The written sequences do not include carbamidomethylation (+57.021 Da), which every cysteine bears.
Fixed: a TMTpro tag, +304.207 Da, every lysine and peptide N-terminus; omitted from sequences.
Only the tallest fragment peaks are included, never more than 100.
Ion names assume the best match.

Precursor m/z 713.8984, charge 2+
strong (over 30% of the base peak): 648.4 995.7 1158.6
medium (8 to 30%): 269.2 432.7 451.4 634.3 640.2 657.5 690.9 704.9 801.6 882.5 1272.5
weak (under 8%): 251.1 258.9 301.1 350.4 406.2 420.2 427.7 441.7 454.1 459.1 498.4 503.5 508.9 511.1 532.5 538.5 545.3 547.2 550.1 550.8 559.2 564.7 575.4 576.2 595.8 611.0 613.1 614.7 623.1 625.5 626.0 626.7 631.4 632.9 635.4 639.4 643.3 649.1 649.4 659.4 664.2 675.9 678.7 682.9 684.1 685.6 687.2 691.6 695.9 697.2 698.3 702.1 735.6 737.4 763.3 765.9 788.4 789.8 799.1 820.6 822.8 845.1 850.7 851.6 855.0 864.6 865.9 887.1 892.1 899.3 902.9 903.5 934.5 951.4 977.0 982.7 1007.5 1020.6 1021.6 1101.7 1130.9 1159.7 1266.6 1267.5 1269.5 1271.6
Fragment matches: [(269.2, "y2"), (420.2, "b1"), (545.3, "y4"), (634.3, "b3"), (635.4, "b3 isotope"), (648.4, "b8^2"), (704.9, "precursor-18^2"), (882.5, "b5"), (995.7, "b6"), (1007.5, "y8"), (1158.6, "b7"), (1159.7, "b7 isotope")]
Assignment: DLTTFLYHL
Posterior probability: 0.99
Not ruled out: none in contention
Precursor error: -0.4 ppm; Explained intensity: 45%; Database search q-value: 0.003; Source protein: Solute carrier family 12 member 5 (Slc12a5, Q91V14); Location: 897-905; Protein's organism: Mus musculus; Peptide ends: one end was not made by the enzyme; Residues whose order the peaks leave open: L2-T3, T4-F5

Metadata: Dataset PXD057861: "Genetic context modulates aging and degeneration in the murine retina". Sample organism: Mus musculus. Experimental condition: material: retina; mixed conditions: nine mouse strains at 4, 12 and 18 months, both sexes, plus pooled carrier channel. Protease: trypsin. How were the spectra acquired? On Orbitrap Eclipse, using CID. Fragments were measured at unit resolution, so match them within 0.5 m/z.